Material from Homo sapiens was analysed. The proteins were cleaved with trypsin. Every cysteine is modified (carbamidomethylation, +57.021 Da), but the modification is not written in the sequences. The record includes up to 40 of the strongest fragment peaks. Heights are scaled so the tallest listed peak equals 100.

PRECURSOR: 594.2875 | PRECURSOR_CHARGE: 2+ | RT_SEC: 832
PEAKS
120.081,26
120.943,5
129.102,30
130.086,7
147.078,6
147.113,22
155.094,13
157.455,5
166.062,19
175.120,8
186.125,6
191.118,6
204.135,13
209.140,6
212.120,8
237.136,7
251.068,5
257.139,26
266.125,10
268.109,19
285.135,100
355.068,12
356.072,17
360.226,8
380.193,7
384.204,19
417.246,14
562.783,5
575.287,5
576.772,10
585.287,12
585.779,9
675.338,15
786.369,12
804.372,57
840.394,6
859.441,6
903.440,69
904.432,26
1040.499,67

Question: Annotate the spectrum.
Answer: 120.081 immonium F, 129.102 y1-H2O, 130.086 y1-NH3, 147.113 y1, 186.125 y2-H2O, 204.135 y2, 209.140 internal HV-CO, 237.136 internal HV, 257.139 a2, 285.135 b2, 360.226 y3, 384.204 b3, 417.246 y4, 585.287 precursor-H2O^2, 585.779 precursor-NH3^2, 675.338 y6, 786.369 y7-H2O, 804.372 y7, 903.440 y8, 1040.499 y9

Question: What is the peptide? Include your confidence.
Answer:
- FHVEEEGK[Formyl]GK (90%)